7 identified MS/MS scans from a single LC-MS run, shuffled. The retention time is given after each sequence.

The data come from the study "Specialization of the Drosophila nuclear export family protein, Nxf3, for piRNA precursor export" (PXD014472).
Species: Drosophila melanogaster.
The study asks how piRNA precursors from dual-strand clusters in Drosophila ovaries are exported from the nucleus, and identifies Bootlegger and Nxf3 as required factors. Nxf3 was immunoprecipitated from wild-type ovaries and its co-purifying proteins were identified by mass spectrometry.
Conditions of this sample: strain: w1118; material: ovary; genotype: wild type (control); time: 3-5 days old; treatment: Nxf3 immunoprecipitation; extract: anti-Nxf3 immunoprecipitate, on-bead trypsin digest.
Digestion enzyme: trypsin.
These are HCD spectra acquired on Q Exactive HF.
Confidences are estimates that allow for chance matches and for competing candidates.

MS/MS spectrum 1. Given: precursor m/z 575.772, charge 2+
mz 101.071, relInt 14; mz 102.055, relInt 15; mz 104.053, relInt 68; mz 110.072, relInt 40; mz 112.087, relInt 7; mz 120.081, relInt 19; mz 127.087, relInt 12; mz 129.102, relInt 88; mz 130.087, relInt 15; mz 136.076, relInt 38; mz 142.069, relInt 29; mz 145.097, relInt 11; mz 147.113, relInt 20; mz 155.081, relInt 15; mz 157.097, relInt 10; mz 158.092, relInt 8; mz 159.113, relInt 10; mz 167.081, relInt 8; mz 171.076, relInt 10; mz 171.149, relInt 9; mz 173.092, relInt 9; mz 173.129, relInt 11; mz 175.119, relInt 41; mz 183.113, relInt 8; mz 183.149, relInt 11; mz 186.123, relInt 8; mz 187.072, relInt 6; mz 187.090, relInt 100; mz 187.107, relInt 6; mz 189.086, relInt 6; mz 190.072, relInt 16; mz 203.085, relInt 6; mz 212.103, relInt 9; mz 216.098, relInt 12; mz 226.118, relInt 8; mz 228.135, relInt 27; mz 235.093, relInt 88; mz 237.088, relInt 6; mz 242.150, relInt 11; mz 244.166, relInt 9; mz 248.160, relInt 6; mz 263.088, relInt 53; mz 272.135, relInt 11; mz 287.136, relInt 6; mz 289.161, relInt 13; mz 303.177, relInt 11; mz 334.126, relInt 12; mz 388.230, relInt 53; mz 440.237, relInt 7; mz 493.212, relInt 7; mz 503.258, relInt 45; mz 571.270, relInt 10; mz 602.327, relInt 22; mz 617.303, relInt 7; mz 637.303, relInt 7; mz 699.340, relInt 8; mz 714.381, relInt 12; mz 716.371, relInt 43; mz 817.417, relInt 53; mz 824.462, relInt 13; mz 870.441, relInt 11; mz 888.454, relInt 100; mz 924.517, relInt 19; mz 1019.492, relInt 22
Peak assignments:
| m/z | ion |
|---|---|
| 175.119 | y1 |
| 289.161 | y2 |
| 388.230 | y3 |
| 503.258 | y4 |
| 602.327 | y5 |
| 716.371 | y6 |
| 817.417 | y7 |
| 888.454 | y8 |
| 1019.492 | y9 |
| 263.088 | b2 |
| 334.126 | b3 |
| 158.092 | y1-NH3 |
| 272.135 | y2-NH3 |
| 699.340 | y6-NH3 |
| 870.441 | y8-H2O |
| 235.093 | a2 |
| 145.097 | int. AT-CO |
| 155.081 | int. AT-H2O |
| 173.092 | int. AT |
| 203.085 | int. MA |
| 216.098 | int. TN |
| 287.136 | int. ATN |
| 104.053 | M immonium |
| 112.087 | R-NH3 immonium |
Interpretation: MMATNVDVNR
Estimated confidence: 99%
Retention time: 26.9 min

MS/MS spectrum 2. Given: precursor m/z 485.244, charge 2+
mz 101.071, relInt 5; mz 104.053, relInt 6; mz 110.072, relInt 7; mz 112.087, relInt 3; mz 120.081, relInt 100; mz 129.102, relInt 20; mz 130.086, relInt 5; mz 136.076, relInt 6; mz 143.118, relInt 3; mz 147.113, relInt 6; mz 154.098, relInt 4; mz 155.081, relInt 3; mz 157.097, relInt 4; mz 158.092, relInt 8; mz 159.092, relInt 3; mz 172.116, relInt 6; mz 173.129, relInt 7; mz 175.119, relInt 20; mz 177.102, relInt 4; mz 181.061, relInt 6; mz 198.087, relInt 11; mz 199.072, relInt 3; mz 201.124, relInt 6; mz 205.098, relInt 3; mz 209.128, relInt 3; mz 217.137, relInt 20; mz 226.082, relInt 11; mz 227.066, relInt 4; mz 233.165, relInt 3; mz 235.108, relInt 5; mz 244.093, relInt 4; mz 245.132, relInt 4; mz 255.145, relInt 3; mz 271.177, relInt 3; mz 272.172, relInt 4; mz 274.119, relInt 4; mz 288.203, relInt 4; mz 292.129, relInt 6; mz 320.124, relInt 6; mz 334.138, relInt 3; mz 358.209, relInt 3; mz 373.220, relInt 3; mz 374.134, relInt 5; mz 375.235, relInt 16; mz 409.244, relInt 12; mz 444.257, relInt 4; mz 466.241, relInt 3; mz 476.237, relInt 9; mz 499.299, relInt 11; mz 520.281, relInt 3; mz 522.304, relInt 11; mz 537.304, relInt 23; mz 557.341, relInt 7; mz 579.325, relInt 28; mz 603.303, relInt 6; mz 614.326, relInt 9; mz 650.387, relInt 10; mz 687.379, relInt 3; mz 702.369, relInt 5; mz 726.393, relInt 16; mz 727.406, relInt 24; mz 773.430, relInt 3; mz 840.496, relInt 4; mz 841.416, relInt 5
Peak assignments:
| m/z | ion |
|---|---|
| 175.119 | y1 |
| 288.203 | y2 |
| 375.235 | y3 |
| 522.304 | y4 |
| 579.325 | y5 |
| 726.393 | y6 |
| 841.416 | y7 |
| 244.093 | b2 |
| 158.092 | y1-NH3 |
| 271.177 | y2-NH3 |
| 358.209 | y3-NH3 |
| 226.082 | b2-H2O |
| 227.066 | b2-NH3 |
| 374.134 | b3-NH3 |
| 101.071 | a1 |
| 476.237 | parent-H2O++ |
| 173.129 | int. SL-CO |
| 177.102 | int. FG-CO |
| 201.124 | int. SL |
| 205.098 | int. FG |
| 235.108 | int. FS |
| 274.119 | int. GFS-H2O |
| 292.129 | int. GFS |
| 320.124 | int. DFG |
| 112.087 | R-NH3 immonium |
| 120.081 | F immonium |
Interpretation: QDFGFSLR
Estimated confidence: 99%
Retention time: 47.6 min

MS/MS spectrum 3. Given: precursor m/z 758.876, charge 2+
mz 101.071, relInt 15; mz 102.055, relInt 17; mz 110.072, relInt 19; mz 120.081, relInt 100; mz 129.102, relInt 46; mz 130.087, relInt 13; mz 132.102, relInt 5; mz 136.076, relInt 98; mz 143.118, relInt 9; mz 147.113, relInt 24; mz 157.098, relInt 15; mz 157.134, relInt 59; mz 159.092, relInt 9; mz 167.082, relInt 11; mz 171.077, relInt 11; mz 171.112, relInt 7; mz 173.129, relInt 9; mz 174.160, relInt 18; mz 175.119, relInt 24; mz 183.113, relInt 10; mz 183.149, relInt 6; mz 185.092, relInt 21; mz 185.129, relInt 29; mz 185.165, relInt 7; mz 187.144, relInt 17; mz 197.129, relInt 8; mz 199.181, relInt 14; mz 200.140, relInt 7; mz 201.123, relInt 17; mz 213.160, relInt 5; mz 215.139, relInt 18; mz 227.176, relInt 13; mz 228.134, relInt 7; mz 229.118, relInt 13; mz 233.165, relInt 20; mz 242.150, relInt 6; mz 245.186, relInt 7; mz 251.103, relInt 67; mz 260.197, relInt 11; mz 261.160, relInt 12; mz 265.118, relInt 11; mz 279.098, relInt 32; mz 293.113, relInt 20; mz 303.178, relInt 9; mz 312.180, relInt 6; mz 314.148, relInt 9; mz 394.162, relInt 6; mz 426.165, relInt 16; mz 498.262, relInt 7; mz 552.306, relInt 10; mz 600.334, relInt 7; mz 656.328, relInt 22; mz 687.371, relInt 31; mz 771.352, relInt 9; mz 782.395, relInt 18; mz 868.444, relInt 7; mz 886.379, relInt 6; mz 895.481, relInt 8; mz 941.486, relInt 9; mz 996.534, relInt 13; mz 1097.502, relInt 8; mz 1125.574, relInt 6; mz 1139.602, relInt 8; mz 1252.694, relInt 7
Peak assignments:
| m/z | ion |
|---|---|
| 147.113 | y1 |
| 260.197 | y2 |
| 552.306 | y4 |
| 782.395 | y6 |
| 895.481 | y7 |
| 996.534 | y8 |
| 1125.574 | y9 |
| 229.118 | b2 |
| 129.102 | y1-H2O |
| 130.087 | y1-NH3 |
| 201.123 | a2 |
| 394.162 | int. YET |
| 102.055 | E immonium |
| 136.076 | Y immonium |
Interpretation: LDYETITEYELK
Estimated confidence: 99%
Retention time: 56.4 min

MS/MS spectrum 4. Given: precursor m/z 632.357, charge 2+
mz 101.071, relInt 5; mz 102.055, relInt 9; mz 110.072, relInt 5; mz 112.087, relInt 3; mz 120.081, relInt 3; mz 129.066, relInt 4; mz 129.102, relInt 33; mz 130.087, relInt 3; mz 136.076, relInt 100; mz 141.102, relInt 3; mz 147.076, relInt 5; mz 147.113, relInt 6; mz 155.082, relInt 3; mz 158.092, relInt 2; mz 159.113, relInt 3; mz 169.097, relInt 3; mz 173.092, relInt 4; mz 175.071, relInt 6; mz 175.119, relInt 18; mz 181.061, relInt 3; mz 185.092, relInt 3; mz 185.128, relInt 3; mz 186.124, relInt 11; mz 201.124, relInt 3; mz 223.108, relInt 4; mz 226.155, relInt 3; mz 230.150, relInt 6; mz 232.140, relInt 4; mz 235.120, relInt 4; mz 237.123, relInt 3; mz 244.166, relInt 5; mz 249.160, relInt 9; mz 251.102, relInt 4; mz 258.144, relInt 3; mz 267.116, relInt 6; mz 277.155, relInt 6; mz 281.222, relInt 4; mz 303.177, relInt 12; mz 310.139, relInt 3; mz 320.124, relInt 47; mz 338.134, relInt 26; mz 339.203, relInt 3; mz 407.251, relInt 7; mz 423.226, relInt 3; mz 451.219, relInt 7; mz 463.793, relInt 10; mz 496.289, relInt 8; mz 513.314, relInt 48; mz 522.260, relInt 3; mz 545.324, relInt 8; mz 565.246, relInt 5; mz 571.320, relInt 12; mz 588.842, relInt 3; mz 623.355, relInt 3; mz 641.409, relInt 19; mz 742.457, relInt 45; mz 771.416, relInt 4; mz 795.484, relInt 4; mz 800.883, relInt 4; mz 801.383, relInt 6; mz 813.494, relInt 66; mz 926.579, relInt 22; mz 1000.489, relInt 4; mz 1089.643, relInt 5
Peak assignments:
| m/z | ion |
|---|---|
| 175.119 | y1 |
| 303.177 | y2 |
| 513.314 | y4 |
| 641.409 | y5 |
| 742.457 | y6 |
| 813.494 | y7 |
| 407.251 | y7++ |
| 926.579 | y8 |
| 463.793 | y8++ |
| 1089.643 | y9 |
| 545.324 | y9++ |
| 588.842 | y10++ |
| 175.071 | b2 |
| 338.134 | b3 |
| 451.219 | b4 |
| 522.260 | b5 |
| 158.092 | y1-NH3 |
| 496.289 | y4-NH3 |
| 795.484 | y7-H2O |
| 320.124 | b3-H2O |
| 147.076 | a2 |
| 310.139 | a3 |
| 423.226 | a4 |
| 623.355 | parent-H2O++ |
| 155.082 | int. AT-H2O |
| 173.092 | int. AT |
| 185.128 | int. LA |
| 223.108 | int. SY-CO |
| 226.155 | int. KP |
| 230.150 | int. TK |
| 249.160 | int. YL-CO |
| 251.102 | int. SY |
| 277.155 | int. YL |
| 339.203 | int. PLQ |
| 101.071 | Q immonium |
| 112.087 | R-NH3 immonium |
| 136.076 | Y immonium |
Interpretation: SSYLATKPLQR
Estimated confidence: 99%
Retention time: 25.8 min

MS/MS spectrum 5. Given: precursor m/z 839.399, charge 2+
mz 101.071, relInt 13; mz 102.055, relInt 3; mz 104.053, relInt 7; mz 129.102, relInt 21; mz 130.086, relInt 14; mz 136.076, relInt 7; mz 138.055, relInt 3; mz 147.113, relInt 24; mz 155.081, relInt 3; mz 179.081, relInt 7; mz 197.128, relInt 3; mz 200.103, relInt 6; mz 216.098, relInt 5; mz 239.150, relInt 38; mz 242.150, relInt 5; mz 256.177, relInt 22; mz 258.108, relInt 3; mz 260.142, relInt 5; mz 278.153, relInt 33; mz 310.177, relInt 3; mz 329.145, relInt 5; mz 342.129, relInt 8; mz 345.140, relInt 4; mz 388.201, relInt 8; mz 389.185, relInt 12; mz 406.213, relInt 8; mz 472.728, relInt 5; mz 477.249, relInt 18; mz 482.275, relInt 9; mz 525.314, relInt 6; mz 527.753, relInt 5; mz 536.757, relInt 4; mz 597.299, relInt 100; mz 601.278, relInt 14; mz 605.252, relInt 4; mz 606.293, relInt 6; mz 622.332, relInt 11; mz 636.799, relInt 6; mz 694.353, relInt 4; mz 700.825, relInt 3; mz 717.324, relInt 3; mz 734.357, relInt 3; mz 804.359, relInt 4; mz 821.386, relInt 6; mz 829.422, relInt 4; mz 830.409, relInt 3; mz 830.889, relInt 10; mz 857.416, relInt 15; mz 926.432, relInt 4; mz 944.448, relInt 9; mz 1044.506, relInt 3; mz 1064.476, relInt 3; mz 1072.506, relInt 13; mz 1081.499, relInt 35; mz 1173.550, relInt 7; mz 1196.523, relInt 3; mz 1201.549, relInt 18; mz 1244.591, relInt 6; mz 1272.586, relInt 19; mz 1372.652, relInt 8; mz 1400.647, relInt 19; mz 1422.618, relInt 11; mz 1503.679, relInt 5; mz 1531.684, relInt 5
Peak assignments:
| m/z | ion |
|---|---|
| 147.113 | y1 |
| 278.153 | y2 |
| 406.213 | y3 |
| 477.249 | y4 |
| 606.293 | y5 |
| 734.357 | y6 |
| 821.386 | y7 |
| 1081.499 | y9 |
| 1196.523 | y10 |
| 1422.618 | y12 |
| 256.177 | b2 |
| 482.275 | b4 |
| 597.299 | b5 |
| 694.353 | b6 |
| 857.416 | b7 |
| 944.448 | b8 |
| 472.728 | b8++ |
| 1072.506 | b9 |
| 536.757 | b9++ |
| 1201.549 | b10 |
| 601.278 | b10++ |
| 1272.586 | b11 |
| 636.799 | b11++ |
| 1400.647 | b12 |
| 700.825 | b12++ |
| 1531.684 | b13 |
| 129.102 | y1-H2O |
| 130.086 | y1-NH3 |
| 260.142 | y2-H2O |
| 388.201 | y3-H2O |
| 389.185 | y3-NH3 |
| 717.324 | y6-NH3 |
| 804.359 | y7-NH3 |
| 1064.476 | y9-NH3 |
| 239.150 | b2-NH3 |
| 926.432 | b8-H2O |
| 527.753 | b9-H2O++ |
| 829.422 | a7 |
| 1044.506 | a9 |
| 1173.550 | a10 |
| 1244.591 | a11 |
| 1372.652 | a12 |
| 830.889 | parent-NH3++ |
| 200.103 | int. AQ |
| 216.098 | int. SQ |
| 258.108 | int. QE |
| 329.145 | int. QEA |
| 342.129 | int. PED |
| 345.140 | int. SQE |
| 101.071 | Q immonium |
| 102.055 | E immonium |
| 104.053 | M immonium |
| 136.076 | Y immonium |
Interpretation: VRPEDPYSQEAQMK
Estimated confidence: 99%
Retention time: 25.9 min

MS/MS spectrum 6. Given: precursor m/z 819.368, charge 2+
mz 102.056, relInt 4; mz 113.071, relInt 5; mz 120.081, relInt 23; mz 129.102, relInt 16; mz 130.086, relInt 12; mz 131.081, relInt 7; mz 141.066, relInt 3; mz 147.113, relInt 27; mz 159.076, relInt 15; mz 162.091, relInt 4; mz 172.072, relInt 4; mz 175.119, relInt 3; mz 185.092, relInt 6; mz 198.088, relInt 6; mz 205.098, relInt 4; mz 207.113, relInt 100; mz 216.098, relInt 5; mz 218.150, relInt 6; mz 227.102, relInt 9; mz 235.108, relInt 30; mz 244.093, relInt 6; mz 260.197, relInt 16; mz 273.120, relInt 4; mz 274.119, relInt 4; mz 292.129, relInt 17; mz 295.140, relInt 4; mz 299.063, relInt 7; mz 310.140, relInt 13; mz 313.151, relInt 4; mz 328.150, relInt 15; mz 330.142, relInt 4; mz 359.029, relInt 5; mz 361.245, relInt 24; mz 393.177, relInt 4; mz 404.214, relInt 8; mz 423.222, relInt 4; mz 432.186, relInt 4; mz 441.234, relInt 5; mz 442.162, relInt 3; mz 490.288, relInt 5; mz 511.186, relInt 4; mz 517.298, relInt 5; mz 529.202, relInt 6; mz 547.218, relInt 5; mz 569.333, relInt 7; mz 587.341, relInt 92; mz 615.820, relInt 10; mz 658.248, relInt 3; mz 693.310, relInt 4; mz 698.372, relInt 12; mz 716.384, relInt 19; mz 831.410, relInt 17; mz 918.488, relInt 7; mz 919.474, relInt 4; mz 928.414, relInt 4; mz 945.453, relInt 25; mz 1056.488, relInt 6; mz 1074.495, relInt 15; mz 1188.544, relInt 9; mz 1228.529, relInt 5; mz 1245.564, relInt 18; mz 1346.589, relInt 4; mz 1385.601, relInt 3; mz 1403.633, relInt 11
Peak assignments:
| m/z | ion |
|---|---|
| 147.113 | y1 |
| 260.197 | y2 |
| 361.245 | y3 |
| 490.288 | y4 |
| 587.341 | y5 |
| 716.384 | y6 |
| 831.410 | y7 |
| 945.453 | y8 |
| 1074.495 | y9 |
| 1188.544 | y10 |
| 1245.564 | y11 |
| 1403.633 | y13 |
| 235.108 | b2 |
| 292.129 | b3 |
| 393.177 | b4 |
| 129.102 | y1-H2O |
| 130.086 | y1-NH3 |
| 569.333 | y5-H2O |
| 698.372 | y6-H2O |
| 1056.488 | y9-H2O |
| 1228.529 | y11-NH3 |
| 693.310 | y13-H2O++ |
| 274.119 | b3-H2O |
| 432.186 | b5-H2O |
| 547.218 | b6-NH3 |
| 207.113 | a2 |
| 131.081 | int. GT-CO |
| 141.066 | int. GT-H2O |
| 159.076 | int. GT |
| 172.072 | int. GN |
| 198.088 | int. GTG-H2O |
| 205.098 | int. FG |
| 216.098 | int. GTG |
| 227.102 | int. EP |
| 244.093 | int. NE |
| 273.120 | int. TGN |
| 310.140 | int. PET-H2O |
| 328.150 | int. PET |
| 330.142 | int. GTGN |
| 441.234 | int. PETL |
| 102.056 | E immonium |
| 120.081 | F immonium |
Interpretation: SFGTGNENDEPETLK
Estimated confidence: 99%
Retention time: 31.6 min

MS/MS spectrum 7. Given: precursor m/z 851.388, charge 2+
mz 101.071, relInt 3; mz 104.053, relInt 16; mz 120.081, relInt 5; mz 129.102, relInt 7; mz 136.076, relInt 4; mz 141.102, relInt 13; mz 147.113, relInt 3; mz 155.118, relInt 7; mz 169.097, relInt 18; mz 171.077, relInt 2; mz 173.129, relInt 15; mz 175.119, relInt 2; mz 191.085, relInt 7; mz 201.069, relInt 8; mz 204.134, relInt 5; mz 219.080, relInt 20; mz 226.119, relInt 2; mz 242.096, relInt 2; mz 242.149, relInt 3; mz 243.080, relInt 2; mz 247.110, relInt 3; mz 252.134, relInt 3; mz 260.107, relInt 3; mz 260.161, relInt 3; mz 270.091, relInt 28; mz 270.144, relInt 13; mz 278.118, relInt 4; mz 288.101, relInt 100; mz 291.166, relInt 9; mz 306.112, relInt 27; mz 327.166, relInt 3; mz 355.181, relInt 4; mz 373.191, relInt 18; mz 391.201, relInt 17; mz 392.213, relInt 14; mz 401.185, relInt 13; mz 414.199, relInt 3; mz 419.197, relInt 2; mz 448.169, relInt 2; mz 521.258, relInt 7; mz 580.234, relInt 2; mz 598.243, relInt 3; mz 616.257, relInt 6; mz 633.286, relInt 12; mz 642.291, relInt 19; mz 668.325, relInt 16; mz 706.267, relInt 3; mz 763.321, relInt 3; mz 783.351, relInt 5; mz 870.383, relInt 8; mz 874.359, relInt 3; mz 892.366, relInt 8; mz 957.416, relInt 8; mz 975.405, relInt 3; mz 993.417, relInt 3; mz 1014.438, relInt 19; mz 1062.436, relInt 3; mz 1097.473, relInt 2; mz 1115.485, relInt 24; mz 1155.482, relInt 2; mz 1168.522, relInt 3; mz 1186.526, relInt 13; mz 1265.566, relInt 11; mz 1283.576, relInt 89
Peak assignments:
| m/z | ion |
|---|---|
| 147.113 | y1 |
| 204.134 | y2 |
| 291.166 | y3 |
| 392.213 | y4 |
| 521.258 | y5 |
| 668.325 | y6 |
| 783.351 | y7 |
| 870.383 | y8 |
| 957.416 | y9 |
| 1014.438 | y10 |
| 1115.485 | y11 |
| 1186.526 | y12 |
| 1283.576 | y13 |
| 642.291 | y13++ |
| 219.080 | b2 |
| 306.112 | b3 |
| 419.197 | b4 |
| 129.102 | y1-H2O |
| 1097.473 | y11-H2O |
| 1168.522 | y12-H2O |
| 1265.566 | y13-H2O |
| 633.286 | y13-H2O++ |
| 201.069 | b2-H2O |
| 288.101 | b3-H2O |
| 401.185 | b4-H2O |
| 191.085 | a2 |
| 278.118 | a3 |
| 391.201 | a4 |
| 141.102 | int. PA-CO |
| 169.097 | int. PA |
| 252.134 | int. PAT-H2O |
| 270.144 | int. PAT |
| 327.166 | int. PATG |
| 414.199 | int. PATGS |
| 104.053 | M immonium |
| 120.081 | F immonium |
Interpretation: MSSIPATGSSDFETSGK
Estimated confidence: 99%
Retention time: 35.9 min